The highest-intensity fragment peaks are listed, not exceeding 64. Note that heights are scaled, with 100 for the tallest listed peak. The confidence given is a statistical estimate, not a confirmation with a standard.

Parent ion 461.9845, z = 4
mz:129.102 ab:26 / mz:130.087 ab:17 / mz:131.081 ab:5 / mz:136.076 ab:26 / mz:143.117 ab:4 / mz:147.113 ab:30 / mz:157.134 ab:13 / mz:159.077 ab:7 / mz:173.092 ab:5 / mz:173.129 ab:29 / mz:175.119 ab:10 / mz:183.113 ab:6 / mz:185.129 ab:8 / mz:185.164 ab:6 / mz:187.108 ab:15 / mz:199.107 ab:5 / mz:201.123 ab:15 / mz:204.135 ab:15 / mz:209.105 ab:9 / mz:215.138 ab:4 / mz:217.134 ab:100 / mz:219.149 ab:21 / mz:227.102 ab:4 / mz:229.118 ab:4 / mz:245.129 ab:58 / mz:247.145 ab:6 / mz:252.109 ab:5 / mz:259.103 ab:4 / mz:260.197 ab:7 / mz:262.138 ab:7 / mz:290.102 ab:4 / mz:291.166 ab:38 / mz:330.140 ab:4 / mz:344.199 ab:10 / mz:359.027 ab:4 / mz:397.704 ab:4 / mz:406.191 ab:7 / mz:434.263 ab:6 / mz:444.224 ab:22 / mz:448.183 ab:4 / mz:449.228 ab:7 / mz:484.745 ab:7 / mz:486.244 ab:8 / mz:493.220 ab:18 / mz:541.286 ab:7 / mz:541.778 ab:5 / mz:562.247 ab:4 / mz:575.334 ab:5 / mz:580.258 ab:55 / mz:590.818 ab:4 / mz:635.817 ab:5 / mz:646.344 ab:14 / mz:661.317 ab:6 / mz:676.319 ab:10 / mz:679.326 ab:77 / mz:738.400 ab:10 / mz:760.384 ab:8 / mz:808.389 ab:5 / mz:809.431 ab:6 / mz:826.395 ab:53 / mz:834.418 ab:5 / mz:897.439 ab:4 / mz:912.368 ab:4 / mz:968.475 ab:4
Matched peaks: y(1)+ +K 147.113 | y(3)+ +TK(cm) 434.263 | y(5)+ +PD 646.344 | y(6)+ +N 760.384 | y(7)+ +H 897.439 | y(7)++ 449.228 | y(8)+ +A 968.475 | y(8)++ 484.745 | y(9)++ +I 541.286 | y(10)++ +V 590.818 | y(16)++++ 444.224 | b(2)+ +AS 159.077 | b(4)+ +GN 330.140 | y(1)-H2O+ 129.102 | y(1)-NH3+ 130.087 | a(2)+ 131.081 | immonium Y 136.076
Peptide matches:
1) ASGNYATVIAHNPDTK(cm)K, probability 70%
Precursor neutral mass: 1843.909 Da

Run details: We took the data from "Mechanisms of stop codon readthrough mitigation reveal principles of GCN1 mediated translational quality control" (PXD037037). Species in the dataset: Caenorhabditis elegans and Homo sapiens. Digestion of the proteins employed trypsin. Measured on Q Exactive HF (HCD).